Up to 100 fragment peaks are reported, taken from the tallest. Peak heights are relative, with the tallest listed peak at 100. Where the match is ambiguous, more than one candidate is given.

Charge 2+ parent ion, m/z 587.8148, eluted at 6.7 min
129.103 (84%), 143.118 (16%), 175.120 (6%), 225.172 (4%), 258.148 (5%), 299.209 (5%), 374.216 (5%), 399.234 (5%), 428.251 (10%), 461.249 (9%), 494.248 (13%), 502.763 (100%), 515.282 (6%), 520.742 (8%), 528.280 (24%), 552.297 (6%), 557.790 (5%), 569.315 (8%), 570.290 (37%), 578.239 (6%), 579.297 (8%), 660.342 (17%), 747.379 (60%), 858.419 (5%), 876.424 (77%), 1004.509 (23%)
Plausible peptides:
  AVKESAQSAGAR, probability 99%
PTMs: none | Calculated mass: 1173.6102 Da | Precursor error: +4.1 ppm | Intensity explained: 66% | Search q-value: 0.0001 | Source protein: Cell shape-determining protein MreB (mreB, A0A4P6HS81) | Position in protein: 126-137 | Stretches of unproven order: A6-Q7, A9-A11
Marked peaks:
143.118 a2
175.120 y1
258.148 KE internal
299.209 b3
374.216 y4
428.251 b4
461.249 y5
494.248 y10-NH3++
502.763 y10++
515.282 b5
552.297 y11++
579.297 parent-NH3++
660.342 y7
747.379 y8
876.424 y9
1004.509 y10

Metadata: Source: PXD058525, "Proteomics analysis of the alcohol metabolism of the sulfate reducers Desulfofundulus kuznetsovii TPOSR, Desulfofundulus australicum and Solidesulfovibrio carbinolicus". The sample: material: cells; genotype: wild type; treatment: electron donor: methanol; dose: 20 mM; medium: sulfate basal medium with cobalt and vitamin B12; time: mid-exponential phase. enzyme=trypsin. Spectra were recorded on Orbitrap Exploris 480 using HCD fragmentation.